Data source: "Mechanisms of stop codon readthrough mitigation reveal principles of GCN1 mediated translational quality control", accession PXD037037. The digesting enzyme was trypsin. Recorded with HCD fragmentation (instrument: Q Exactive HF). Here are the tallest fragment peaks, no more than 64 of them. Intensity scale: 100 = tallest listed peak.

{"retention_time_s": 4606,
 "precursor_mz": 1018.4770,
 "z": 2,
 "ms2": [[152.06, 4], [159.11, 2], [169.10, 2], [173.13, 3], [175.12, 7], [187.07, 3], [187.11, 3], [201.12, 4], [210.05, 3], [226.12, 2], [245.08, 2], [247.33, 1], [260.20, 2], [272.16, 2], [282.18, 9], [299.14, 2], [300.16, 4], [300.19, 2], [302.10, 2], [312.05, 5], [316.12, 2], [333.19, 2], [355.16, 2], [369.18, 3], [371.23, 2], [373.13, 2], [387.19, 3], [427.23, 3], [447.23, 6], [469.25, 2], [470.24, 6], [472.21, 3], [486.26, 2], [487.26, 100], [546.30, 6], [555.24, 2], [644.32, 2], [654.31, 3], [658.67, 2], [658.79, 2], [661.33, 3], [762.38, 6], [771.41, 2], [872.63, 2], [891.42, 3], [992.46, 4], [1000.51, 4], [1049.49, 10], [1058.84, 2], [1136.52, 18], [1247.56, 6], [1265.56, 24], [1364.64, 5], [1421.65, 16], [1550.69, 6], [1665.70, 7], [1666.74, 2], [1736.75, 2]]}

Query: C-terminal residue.
Arginine, written R.

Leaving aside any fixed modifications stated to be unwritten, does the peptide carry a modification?
No modification to report.

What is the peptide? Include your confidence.
VSLADEGVESGTETDVNASR
Probability correct: 99%

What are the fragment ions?
1265.56 y12+ | 1136.52 y11+ | 1421.65 y14+ | 1049.49 y10+ | 282.18 b3-H2O+ | 175.12 y1+ | 1665.70 y16+ | 762.38 y7+ | 1247.56 y12-H2O+ | 1550.69 y15+ | 546.30 y5+ | 447.23 y4+ | 1364.64 y13+ | 992.46 y9+ | 300.16 internal LAD | 201.12 internal SL | 891.42 y8+ | 661.33 y6+ | 173.13 internal SL-CO | 187.11 b2+ | 387.19 internal SLAD | 187.07 internal AD | 654.31 b7-H2O+ | 316.12 internal ADE | 302.10 internal DEG | 333.19 y3+ | 1736.75 y17+ | 300.19 b3+ | 371.23 b4+ | 169.10 b2-H2O+ | 272.16 internal SLA | 245.08 internal DE | 373.13 internal ADEG | 486.26 b5+ | 159.11 a2+

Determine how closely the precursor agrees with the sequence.
Calc. m/z 1018.4744, error +2.6 ppm.

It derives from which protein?
Protein bicaudal D homolog (bicd-1, V6CJ04, Caenorhabditis elegans), residues 449 to 468.

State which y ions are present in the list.
y1, y3, y4, y5, y6, y7, y8, y9, y10, y11, y12, y13, y14, y15, y16 and y17.

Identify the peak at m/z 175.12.
The peak at m/z 175.12 is the ion y1+, which here means the last residue (R), charge 1+.